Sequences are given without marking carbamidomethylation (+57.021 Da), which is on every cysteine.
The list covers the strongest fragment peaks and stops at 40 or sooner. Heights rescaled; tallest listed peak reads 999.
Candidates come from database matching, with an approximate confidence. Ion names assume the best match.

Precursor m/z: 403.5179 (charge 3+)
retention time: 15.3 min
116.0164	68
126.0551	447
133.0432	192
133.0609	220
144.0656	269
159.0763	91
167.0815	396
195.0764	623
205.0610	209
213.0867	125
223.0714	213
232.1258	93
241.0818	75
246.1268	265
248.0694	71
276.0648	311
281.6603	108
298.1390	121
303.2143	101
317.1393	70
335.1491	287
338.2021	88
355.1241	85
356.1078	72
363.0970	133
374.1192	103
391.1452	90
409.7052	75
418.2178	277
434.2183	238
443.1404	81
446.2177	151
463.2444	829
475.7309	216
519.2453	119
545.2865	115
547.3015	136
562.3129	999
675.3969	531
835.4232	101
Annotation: y2 at 303.2143, y3 at 463.2444, y3^2 at 232.1258, y4 at 562.3129, y4^2 at 281.6603, y5 at 675.3969, y5^2 at 338.2021, y6 at 835.4232, y6^2 at 418.2178, y7^2 at 475.7309, y8^2 at 519.2453, b3 at 374.1192, y3-17 at 446.2177, y4-17 at 545.2865, y6-17^2 at 409.7052, b2-18 at 241.0818, b3-18 at 356.1078, a1 at 144.0656, internal-DC-28 at 248.0694, internal-DC at 276.0648, internal-CR at 317.1393, internal-SDC at 363.0970, imm. C(cam) at 133.0432
Rank 1: (+42.01)-ESDCLVCRK [0.90]
Mods: acetylation on the N-terminus
Matched intensity: 58%
Bond coverage: 7 of 8
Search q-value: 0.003

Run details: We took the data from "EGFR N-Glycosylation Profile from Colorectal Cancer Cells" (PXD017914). The sample was prepared from Homo sapiens. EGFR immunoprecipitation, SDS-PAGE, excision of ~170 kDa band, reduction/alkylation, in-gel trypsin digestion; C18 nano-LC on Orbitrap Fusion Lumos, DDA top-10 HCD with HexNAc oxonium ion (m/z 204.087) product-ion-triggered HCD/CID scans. Sample details: material: EGFR immunoprecipitate from colorectal cancer cells (in-gel digest); extract: EGFR immunoprecipitation, ~170 kDa gel band. The protease used was trypsin. Fragmentation = HCD.